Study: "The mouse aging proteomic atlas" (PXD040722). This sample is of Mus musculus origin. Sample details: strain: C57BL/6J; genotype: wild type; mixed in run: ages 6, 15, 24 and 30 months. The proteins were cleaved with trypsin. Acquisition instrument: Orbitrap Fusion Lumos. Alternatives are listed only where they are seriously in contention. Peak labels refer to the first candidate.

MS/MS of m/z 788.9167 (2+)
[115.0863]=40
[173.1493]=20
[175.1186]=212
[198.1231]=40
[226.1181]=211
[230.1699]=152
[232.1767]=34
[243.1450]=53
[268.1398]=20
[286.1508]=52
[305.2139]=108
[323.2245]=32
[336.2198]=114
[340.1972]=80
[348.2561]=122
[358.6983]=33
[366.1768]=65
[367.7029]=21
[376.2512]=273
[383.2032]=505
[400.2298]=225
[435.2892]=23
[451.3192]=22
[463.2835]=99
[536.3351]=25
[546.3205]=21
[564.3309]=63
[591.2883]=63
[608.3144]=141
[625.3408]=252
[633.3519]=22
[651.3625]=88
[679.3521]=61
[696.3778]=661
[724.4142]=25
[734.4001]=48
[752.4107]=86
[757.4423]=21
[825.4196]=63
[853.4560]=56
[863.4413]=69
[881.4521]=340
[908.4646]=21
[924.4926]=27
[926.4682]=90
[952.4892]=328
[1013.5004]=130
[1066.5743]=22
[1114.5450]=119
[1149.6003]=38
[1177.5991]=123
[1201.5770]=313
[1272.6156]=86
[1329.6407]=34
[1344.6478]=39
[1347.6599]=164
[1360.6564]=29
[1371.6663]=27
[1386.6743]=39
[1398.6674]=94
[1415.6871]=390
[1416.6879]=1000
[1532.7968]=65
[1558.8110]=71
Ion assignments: y6 = 696.3778, y3-NH3 = 383.2032, b6 = 881.4521, b7 = 952.4892, y11 = 1201.5770, b1 = 376.2512, y5 = 625.3408, y3 = 400.2298, y1 = 175.1186, int PQ = 226.1181, y5-NH3 = 608.3144, y9 = 1013.5004, b9 = 1177.5991, a1 = 348.2561, y10 = 1114.5450, tag ion = 305.2139, b2 = 463.2835, y8 = 926.4682, b4 = 651.3625, b5 = 752.4107, b6-H2O = 863.4413, b3 = 564.3309, y7 = 825.4196, y6-NH3 = 679.3521, a6 = 853.4560, y2-NH3 = 286.1508, b5-H2O = 734.4001, int PQ-CO = 198.1231, a9 = 1149.6003, a7 = 924.4926, a3 = 536.3351, a5 = 724.4142, a2 = 435.2892, b4-H2O = 633.3519, b3-H2O = 546.3205, y8-H2O = 908.4646
Rank 1: [TMTpro]-ASTSTEAPQPQR
Confidence: 99%
Modifications: a TMTpro tag on the N-terminus
Explained intensity: 64%
Cleavages seen: 9 of 11
Protein match: Lipopolysaccharide-responsive and beige-like anchor protein (Lrba, Q9ESE1)
Location: 1257-1268
Neutral mass: 1575.819 Da